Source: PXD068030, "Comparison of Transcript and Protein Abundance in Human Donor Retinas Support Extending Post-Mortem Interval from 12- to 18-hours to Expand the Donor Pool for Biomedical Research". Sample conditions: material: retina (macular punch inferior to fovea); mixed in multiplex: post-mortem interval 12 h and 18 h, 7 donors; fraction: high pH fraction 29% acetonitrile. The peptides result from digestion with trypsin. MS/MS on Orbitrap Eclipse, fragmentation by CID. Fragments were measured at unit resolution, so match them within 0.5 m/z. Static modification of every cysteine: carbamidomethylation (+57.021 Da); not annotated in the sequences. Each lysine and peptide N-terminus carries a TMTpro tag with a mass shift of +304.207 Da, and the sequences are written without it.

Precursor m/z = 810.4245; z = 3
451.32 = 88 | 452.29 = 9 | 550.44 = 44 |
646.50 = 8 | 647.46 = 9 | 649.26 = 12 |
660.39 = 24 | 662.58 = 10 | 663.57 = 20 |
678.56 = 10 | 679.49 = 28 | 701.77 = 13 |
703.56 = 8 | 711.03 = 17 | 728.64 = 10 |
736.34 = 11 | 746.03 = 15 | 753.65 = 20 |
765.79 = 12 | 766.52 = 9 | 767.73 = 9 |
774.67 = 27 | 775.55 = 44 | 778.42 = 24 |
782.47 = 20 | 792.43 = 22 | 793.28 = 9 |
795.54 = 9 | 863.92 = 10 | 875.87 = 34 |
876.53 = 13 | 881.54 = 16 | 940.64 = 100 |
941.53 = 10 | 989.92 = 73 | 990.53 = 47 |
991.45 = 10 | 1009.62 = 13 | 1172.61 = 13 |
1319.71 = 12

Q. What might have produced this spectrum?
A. LLM[Oxidation]SEDYFTQAMEVK
Match confidence: 0.99

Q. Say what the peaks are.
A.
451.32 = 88 y1 | 452.29 = 9 y1 13C | 550.44 = 44 y2 |
646.50 = 8 ? | 647.46 = 9 ? | 649.26 = 12 ? |
660.39 = 24 b8++ or b3-H2O | 662.58 = 10 ? | 663.57 = 20 ? |
678.56 = 10 b3 | 679.49 = 28 y3 | 701.77 = 13 ? |
703.56 = 8 ? | 711.03 = 17 y9++ or b9++ | 728.64 = 10 ? |
736.34 = 11 ? | 746.03 = 15 ? | 753.65 = 20 ? |
765.79 = 12 ? | 766.52 = 9 ? | 767.73 = 9 ? |
774.67 = 27 ? | 775.55 = 44 ? | 778.42 = 24 ? |
782.47 = 20 ? | 792.43 = 22 y4-H2O | 793.28 = 9 y4-H2O 13C |
795.54 = 9 ? | 863.92 = 10 ? | 875.87 = 34 b12++ |
876.53 = 13 y12++ or b5-H2O | 881.54 = 16 y5 | 940.64 = 100 b13++ |
941.53 = 10 ? | 989.92 = 73 b14++ | 990.53 = 47 ? |
991.45 = 10 ? | 1009.62 = 13 y6 | 1172.61 = 13 b7 |
1319.71 = 12 b8

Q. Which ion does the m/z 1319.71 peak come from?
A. The peak at m/z 1319.71 comes from b8, that is, the first 8 residues (LLMSEDYF), charge 1+.

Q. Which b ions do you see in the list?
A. b3, b7, b8, b12, b13 and b14.

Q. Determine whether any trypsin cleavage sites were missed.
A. None were missed.

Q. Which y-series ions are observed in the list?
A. y1, y2, y3, y5 and y6.